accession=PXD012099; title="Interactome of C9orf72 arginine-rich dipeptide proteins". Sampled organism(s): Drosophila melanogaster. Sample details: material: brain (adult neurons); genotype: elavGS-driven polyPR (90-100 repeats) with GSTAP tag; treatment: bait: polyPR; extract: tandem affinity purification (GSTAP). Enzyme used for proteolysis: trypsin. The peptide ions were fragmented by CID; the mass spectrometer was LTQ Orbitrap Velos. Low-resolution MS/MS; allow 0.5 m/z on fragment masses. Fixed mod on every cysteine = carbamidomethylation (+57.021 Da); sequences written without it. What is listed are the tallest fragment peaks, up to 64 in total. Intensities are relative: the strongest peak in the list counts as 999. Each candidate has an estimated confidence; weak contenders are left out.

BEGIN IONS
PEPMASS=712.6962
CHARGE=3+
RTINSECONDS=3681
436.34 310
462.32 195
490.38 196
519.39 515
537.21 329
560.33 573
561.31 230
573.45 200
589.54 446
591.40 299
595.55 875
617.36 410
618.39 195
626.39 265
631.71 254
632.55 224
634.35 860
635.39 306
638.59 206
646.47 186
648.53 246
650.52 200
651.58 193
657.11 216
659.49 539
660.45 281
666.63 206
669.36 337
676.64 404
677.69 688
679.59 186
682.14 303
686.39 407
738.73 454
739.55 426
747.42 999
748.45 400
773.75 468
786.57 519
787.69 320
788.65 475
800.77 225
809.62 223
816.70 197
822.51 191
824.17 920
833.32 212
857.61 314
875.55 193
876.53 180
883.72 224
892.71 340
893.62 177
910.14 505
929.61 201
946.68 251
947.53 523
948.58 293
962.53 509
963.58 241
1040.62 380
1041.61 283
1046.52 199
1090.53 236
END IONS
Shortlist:
  [-17.0265]-QLQHTLNEVQSKLDETNR | near certain
Formula: C89H146N28O33
Intensity explained: 41%
Bonds covered: 10 of 17
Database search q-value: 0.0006
Fragment matches: 462.32 is a4; 490.38 is b4; 519.39 is y4; 591.40 is b5; 595.55 is y10²⁺; 634.35 is y5; 635.39 is y5 M+1; 686.39 is b6-H2O or b12-H2O²⁺; 747.42 is y6; 748.45 is y6 M+1; 773.75 is y13²⁺; 809.62 is b14²⁺; 824.17 is y14²⁺; 875.55 is y7; 892.71 is y15²⁺; 947.53 is b8; 948.58 is b8 M+1; 962.53 is y8; 963.58 is y8 M+1; 1046.52 is b9; 1090.53 is y9